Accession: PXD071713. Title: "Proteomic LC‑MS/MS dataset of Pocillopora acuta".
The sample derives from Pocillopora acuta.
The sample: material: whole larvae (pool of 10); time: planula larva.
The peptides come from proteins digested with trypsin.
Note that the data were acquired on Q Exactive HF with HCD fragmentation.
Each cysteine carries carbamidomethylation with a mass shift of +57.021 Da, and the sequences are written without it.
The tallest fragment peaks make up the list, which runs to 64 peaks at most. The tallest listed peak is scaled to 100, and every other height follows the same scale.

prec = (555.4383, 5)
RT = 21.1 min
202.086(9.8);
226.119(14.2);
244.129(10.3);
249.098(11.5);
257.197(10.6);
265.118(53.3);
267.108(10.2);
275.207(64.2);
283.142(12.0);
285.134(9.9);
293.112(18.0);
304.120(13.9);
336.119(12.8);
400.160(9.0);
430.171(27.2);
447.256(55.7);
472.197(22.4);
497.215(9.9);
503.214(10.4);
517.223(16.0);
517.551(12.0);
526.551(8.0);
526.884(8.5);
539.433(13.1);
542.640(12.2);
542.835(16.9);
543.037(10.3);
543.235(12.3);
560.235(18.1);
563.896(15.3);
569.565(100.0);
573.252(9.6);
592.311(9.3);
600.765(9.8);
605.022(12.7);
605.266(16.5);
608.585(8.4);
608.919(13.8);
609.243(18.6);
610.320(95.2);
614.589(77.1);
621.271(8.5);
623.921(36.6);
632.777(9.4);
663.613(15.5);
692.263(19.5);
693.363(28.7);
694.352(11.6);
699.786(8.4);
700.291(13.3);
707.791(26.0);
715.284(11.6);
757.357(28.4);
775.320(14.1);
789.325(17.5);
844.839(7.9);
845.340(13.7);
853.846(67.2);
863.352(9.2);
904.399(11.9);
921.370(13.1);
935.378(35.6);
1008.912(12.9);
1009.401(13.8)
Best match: YEHFDKGDYQDHGNYFM(ox)YGDKK
Reliability: fairly confident
Close rivals: nothing close
PTMs: oxidation on M17
Precursor mass error: +0.0 ppm
Matched intensity: 61%
Cleavages seen: 10 of 21
From protein: Uncharacterized protein (pdam_00012809, A0A3M6T7Y9)
Location: 175-196
Measured neutral mass: 2772.155 Da
Labelled peaks:
- b(14)+++, 569.565
- y(5), 610.320
- b(14)++, 853.846
- y(2), 275.207
- y(4), 447.256
- a(2), 265.118
- b(15)+++, 623.921
- b(15)++, 935.378
- y(6), 757.357
- b(3), 430.171
- internal HGNY, 472.197
- b(5), 692.263
- b(2), 293.112
- p-CH4SO^5 13C, 542.835
- b(14)-NH3++, 845.340
- b(11)++ 13C, 700.291
- b(16)++, 1008.912
- internal GDY, 336.119
- p-CH4SO^5 13C3, 543.235
- p-CH4SO^5, 542.640
- internal EH-H2O, 249.098
- y(2)-H2O, 257.197
- internal DK, 244.129
- p-CH4SO^5 13C2, 543.037
- internal EH, 267.108
- internal HF, 285.134
- y(5)-H2O, 592.311
- internal HFD, 400.160
- b(11)++, 699.786
- b(14)-H2O++, 844.839